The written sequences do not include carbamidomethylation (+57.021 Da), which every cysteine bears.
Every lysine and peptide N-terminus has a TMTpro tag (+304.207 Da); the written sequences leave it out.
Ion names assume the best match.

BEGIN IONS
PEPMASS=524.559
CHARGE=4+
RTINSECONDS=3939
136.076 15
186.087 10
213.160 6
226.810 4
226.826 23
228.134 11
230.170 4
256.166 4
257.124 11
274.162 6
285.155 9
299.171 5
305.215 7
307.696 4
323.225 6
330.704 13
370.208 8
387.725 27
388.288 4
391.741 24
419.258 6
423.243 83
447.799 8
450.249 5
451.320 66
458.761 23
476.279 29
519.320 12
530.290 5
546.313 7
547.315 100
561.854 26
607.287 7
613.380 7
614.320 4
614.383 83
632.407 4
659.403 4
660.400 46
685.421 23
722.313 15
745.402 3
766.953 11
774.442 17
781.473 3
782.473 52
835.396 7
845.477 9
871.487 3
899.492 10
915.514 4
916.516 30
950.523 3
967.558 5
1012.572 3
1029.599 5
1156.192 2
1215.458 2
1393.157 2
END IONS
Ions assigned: 451.320 [y1], 614.383 [y2], 307.696 [y2^2], 685.421 [y3], 782.473 [y4], 391.741 [y4^2], 967.558 [y6], 419.258 [b1], 476.279 [b2], 547.315 [b3], 660.400 [b4], 774.442 [b5], 845.477 [b6], 916.516 [b7], 1029.599 [b8], 950.523 [y6-17], 530.290 [b3-17], 899.492 [b7-17], 1012.572 [b8-17], 519.320 [a3], 632.407 [a4], 186.087 [internal NA], 213.160 [internal IV], 228.134 [internal LN], 256.166 [internal AAI], 257.124 [internal NAA], 285.155 [internal VGQ], 299.171 [internal ALN], 370.208 [internal ALNA], 136.076 [immonium Y], 305.215 [whole tag]
Call: NGALNAAIVGQPAYK
Est. probability: 0.99
Also possible: none
Modified residues: only the fixed ones | Formula: C82[13C]14H157N21[15N]4O26 | Theoretical neutral mass: 2094.2083 Da | Share of listed intensity explained: 66% | Bond coverage: 13 of 14 | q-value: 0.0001

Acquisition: Protease for the digest: trypsin. Note that the instrument was Orbitrap Fusion Lumos.